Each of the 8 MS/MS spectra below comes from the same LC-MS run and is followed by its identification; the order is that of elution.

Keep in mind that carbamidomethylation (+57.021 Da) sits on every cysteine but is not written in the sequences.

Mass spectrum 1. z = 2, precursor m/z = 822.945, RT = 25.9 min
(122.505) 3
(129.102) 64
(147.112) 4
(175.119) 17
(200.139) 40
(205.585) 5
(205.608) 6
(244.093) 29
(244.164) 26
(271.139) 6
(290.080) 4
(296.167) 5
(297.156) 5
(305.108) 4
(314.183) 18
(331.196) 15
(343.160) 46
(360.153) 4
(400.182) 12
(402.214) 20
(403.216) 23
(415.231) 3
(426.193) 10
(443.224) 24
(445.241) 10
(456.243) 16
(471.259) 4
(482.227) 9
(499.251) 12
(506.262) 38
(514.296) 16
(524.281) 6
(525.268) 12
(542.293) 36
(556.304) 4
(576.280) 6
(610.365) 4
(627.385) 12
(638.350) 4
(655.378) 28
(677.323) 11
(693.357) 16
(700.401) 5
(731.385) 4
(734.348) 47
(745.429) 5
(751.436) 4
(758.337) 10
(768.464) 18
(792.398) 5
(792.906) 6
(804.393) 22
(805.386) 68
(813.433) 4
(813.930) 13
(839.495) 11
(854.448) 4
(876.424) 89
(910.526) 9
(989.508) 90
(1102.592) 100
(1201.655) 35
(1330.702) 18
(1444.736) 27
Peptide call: AKNEVILAAGTMNSPK picked at isotope +1 (firm, 99%)
Peak assignments: 1102.592: y11, 989.508: y10, 876.424: y9, 805.386: y8, 129.102: y1-H2O, 734.348: y7, 343.160: internal-NEV, 200.139: b2, 542.293: b5, 1201.655: y12, 244.093: internal-NE, 655.378: b6, 1444.736: y14, 244.164: y2, 443.224: b4, 314.183: b3, 1330.702: y13, 768.464: b7, 456.243: internal-NEVI, 514.296: a5, 331.196: y3, 813.930: parent-NH3^2, 627.385: a6, 525.268: b5-NH3, 677.323: y6, 839.495: b8, 426.193: b4-NH3, 445.241: y4, 910.526: b9, 576.280: y5, 524.281: b5-H2O, 297.156: b3-NH3, 296.167: b3-H2O, 471.259: internal-KNEV, 147.112: y1, 638.350: b6-NH3, 751.436: b7-NH3, 813.433: parent-H2O^2, 415.231: a4

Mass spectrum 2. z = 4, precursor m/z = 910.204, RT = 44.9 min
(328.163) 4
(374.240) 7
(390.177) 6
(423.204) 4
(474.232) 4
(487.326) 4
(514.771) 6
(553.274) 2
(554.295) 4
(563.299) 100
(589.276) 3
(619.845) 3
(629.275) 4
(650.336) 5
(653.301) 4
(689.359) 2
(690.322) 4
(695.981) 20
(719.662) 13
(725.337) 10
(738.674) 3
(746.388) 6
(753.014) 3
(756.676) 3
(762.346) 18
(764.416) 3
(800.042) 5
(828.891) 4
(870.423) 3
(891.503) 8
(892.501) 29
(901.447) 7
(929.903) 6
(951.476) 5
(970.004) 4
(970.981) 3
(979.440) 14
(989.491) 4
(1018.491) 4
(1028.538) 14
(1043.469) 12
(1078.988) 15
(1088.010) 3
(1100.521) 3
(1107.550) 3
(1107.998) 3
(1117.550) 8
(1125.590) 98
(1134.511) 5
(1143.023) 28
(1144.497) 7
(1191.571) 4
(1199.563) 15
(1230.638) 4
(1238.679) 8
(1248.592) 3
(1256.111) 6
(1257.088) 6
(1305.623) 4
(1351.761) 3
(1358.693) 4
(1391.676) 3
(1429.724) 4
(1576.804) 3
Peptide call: APNTNMPTGVLHEHDDEVQAQIIPPEISKPSDR picked at isotope +2 (good, 90%)
Peak assignments: 563.299: y10^2, 1125.590: y10, 1143.023: b21^2, 695.981: b19^3, 762.346: b21^3, 1199.563: b22^2, 1078.988: b20^2, 1028.538: y9, 979.440: b18^2, 719.662: b20^3, 1043.469: b19^2, 1238.679: y11, 929.903: b17^2, 1256.111: b23^2, 514.771: y9^2, 1134.511: b21-NH3^2, 800.042: b22^3, 629.275: b6, 554.295: y10-H2O^2, 474.232: y4, 653.301: b18^3, 328.163: internal-QAQ, 1351.761: y12, 619.845: y11^2, 689.359: y6

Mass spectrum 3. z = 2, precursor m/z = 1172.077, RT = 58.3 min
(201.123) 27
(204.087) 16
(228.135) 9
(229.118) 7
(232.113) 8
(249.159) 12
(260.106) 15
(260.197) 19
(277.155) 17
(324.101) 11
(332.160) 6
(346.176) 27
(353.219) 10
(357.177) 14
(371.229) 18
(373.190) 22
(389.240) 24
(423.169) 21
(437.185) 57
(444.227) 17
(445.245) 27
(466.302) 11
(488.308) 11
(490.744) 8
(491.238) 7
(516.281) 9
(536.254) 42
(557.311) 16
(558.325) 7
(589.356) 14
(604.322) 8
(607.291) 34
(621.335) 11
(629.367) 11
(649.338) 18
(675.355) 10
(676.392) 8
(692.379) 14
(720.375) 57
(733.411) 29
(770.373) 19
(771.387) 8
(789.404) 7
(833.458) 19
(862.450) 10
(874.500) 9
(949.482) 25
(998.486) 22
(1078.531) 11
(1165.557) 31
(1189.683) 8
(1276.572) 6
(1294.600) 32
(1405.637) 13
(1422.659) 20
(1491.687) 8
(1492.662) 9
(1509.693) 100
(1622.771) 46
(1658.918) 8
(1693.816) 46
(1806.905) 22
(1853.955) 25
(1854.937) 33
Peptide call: IYCVLALSQESESEGSTVEIK picked at isotope +1 (firm, 99%)
Peak assignments: 1509.693: y14, 720.375: b6, 437.185: b3, 1693.816: y16, 1622.771: y15, 536.254: b4, 1294.600: y12, 1165.557: y11, 733.411: y7, 201.123: internal-LS, 949.482: y9, 389.240: y3, 1806.905: y17, 373.190: internal-CVL, 423.169: internal-YCV, 1422.659: y13, 260.197: y2, 833.458: b7, 371.229: y3-H2O, 649.338: b5, 444.227: internal-CVLA, 277.155: b2, 260.106: internal-CV, 589.356: y5, 692.379: a6, 1405.637: y13-NH3, 249.159: a2, 488.308: y4, 1078.531: y10, 324.101: internal-YC, 862.450: y8, 1492.662: y14-NH3, 676.392: y6, 232.113: internal-CV-CO, 1491.687: y14-H2O, 229.118: internal-VE

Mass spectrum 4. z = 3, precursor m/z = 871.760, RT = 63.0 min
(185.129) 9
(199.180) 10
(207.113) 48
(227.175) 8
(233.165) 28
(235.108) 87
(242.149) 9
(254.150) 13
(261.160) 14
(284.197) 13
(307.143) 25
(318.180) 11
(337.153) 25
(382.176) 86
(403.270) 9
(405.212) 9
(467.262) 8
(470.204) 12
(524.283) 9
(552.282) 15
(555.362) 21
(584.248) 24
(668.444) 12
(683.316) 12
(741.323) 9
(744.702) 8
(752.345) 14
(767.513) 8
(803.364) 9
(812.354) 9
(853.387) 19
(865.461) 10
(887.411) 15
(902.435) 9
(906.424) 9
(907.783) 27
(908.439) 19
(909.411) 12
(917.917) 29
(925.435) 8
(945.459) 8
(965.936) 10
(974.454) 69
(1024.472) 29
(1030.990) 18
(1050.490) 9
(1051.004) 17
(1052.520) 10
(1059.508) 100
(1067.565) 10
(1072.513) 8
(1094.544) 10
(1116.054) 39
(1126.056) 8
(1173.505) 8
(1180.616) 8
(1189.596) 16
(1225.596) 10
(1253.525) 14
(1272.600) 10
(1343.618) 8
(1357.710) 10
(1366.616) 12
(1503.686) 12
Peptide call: YAFLGILETTHLNDHGFVNYCK picked at isotope +1 (firm, 99%)
Peak assignments: 1059.508: y18^2, 235.108: b2, 382.176: b3, 974.454: y16^2, 207.113: a2, 1116.054: y19^2, 917.917: y15^2, 1024.472: y8, 233.165: internal-FL-CO, 307.143: y2, 584.248: y4, 853.387: y14^2, 1030.990: y17^2, 1051.004: y18-NH3^2, 1189.596: y20^2, 887.411: y7, 552.282: b5, 261.160: internal-FL, 1253.525: y10, 752.345: y12^2, 284.197: internal-LGI, 909.411: y15-NH3^2, 470.204: y3, 1503.686: y12, 683.316: y5, 1366.616: y11, 318.180: internal-FLG, 199.180: internal-IL-CO, 965.936: y16-NH3^2, 524.283: a5, 1050.490: y18-H2O^2, 227.175: internal-IL

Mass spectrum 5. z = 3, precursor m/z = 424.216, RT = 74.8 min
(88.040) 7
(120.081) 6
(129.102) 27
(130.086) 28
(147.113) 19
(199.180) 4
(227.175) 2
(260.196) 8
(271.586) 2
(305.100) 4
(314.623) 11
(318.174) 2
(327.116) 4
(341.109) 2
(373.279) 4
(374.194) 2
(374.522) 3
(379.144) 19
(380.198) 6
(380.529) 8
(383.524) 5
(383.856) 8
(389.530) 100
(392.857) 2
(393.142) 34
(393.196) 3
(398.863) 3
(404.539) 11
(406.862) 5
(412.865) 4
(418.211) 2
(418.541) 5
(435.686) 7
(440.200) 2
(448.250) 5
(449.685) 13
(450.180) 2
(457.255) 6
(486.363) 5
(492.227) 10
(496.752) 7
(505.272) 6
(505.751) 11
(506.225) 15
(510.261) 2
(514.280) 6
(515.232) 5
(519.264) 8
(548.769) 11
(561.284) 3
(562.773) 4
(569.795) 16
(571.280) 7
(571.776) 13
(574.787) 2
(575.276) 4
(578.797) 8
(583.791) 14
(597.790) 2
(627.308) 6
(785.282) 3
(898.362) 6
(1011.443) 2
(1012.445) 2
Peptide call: NENFLELLIK with a calcium ion in place of two protons (+37.947 Da); the site is not settled (good, 90%)
Peak assignments: 130.086: y1-NH3, 129.102: y1-H2O, 147.113: y1, 569.795: y9-H2O^2, 578.797: y9^2, 260.196: y2, 898.362: b7, 457.255: y7^2, 514.280: y8^2, 505.272: y8-H2O^2, 120.081: Imm-F, 418.541: parent-NH3^3, 486.363: y4, 448.250: y7-H2O^2, 373.279: y3, 785.282: b6, 418.211: parent-H2O^3, 1012.445: b8 M+1, 1011.443: b8, 341.109: b3-NH3, 318.174: y5-H2O^2

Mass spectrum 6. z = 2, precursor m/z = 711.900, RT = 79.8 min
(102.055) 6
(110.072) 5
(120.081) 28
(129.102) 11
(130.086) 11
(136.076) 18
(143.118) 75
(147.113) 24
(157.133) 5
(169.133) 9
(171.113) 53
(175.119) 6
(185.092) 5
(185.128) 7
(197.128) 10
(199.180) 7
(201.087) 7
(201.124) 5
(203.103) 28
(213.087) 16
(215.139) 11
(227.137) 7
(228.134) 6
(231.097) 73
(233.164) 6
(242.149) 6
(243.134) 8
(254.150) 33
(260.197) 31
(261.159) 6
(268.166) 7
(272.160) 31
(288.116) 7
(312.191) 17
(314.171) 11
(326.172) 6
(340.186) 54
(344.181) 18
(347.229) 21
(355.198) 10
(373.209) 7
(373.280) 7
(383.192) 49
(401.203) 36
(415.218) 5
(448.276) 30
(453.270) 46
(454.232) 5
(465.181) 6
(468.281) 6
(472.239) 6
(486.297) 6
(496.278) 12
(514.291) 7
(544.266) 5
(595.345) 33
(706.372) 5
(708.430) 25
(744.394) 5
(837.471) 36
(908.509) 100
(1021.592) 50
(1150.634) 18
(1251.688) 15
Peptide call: GITEIAELFTSIK picked at isotope +1 (firm, 99%)
Peak assignments: 908.509: y8, 143.118: a2, 231.097: internal-TE, 171.113: b2, 1021.592: y9, 383.192: b4-H2O, 837.471: y7, 401.203: b4, 254.150: b3-H2O, 595.345: y5, 260.197: y2, 272.160: b3, 448.276: y4, 120.081: Imm-F, 203.103: internal-TE-CO, 708.430: y6, 147.113: y1, 347.229: y3, 344.181: internal-ITE, 1150.634: y10, 213.087: internal-TE-H2O, 1251.688: y11, 496.278: b5-H2O, 129.102: y1-H2O, 314.171: internal-EIA, 215.139: internal-IT, 130.086: y1-NH3, 197.128: internal-IT-H2O, 243.134: internal-EI, 373.209: a4, 185.128: internal-IA, 201.087: internal-AE, 514.291: b5, 233.164: internal-LF-CO, 261.159: internal-LF, 326.172: internal-ITE-H2O, 102.055: Imm-E, 415.218: internal-TEIA, 201.124: internal-SI, 157.133: internal-IA-CO

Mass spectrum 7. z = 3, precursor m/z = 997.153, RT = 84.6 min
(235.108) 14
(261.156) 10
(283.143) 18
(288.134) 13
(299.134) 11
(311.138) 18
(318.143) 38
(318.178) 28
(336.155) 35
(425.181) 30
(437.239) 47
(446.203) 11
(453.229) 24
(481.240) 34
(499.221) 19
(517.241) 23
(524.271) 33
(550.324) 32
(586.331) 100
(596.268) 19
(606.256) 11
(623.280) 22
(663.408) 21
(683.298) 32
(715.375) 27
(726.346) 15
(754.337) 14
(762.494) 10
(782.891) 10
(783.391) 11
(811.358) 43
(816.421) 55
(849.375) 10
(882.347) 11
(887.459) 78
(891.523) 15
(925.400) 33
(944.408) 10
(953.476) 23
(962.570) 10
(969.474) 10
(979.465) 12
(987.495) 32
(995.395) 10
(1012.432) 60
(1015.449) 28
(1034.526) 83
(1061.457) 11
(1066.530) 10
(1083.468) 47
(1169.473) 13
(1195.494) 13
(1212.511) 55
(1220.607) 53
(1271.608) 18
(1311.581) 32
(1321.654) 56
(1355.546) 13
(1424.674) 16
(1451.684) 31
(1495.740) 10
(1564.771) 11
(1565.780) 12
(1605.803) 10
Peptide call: SFTYPSNFAPPLEILVEASNGASDYGNK picked at isotope +1 (firm, 99%)
Peak assignments: 1012.432: y10, 1212.511: y12, 437.239: internal-PPLE, 1083.468: y11, 811.358: y8, 318.143: b3-H2O, 336.155: b3, 481.240: y4, 925.400: y9, 550.324: internal-PPLEI, 1311.581: y13, 683.298: b6, 987.495: y19^2, 1451.684: b13, 318.178: y3, 1015.449: b9, 517.241: internal-PSNFA, 663.408: internal-PPLEIL, 596.268: b5, 499.221: b4, 1424.674: y14, 235.108: b2, 754.337: y7, 1195.494: y12-NH3, 1565.780: b14 M+1, 299.134: internal-PSN, 1564.771: b14, 446.203: internal-PSNF, 261.156: y2, 944.408: b8

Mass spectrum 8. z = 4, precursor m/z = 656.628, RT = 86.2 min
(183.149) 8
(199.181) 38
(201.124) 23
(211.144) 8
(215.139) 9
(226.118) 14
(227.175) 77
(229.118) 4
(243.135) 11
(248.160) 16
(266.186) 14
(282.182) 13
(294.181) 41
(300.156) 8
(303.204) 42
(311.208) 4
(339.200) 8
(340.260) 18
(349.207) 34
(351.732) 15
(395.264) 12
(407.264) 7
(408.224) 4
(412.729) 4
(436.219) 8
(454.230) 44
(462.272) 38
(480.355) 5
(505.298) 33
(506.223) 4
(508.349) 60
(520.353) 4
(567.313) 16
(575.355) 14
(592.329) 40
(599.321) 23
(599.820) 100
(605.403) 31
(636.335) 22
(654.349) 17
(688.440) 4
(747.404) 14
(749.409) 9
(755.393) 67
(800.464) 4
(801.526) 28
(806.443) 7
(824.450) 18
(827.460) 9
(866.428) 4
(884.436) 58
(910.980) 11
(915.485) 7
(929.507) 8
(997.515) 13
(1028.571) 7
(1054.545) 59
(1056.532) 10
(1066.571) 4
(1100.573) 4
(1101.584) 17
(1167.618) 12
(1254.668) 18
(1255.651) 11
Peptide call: ILLPAPPVPAGLDISIGLEYSGVTTK picked at isotope +2 (firm, 99%)
Peak assignments: 227.175: b2, 755.393: y7, 508.349: b5, 1054.545: y10, 884.436: y8, 454.230: internal-PAGLD, 294.181: internal-PPV, 592.329: y6, 199.181: a2, 462.272: internal-PAPPV, 349.207: y3, 505.298: y5, 605.403: b6, 801.526: b8, 201.124: internal-IS, 1254.668: y12, 340.260: b3, 567.313: internal-PAGLDI, 248.160: y2, 226.118: internal-PAG, 997.515: y9, 282.182: internal-LPA, 1167.618: y11, 395.264: internal-LLPA, 910.980: y18^2, 243.135: internal-LE, 215.139: internal-LE-CO, 339.200: internal-PAGL, 300.156: internal-GLE, 183.149: internal-LP-CO, 211.144: internal-LP, 480.355: a5, 866.428: y8-H2O, 229.118: internal-LD

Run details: Sample source (organism): Psylliodes chrysocephalus. Sample conditions: material: whole body, adult females (pool of 4). Digestion enzyme: trypsin. Acquisition: HCD on Q Exactive.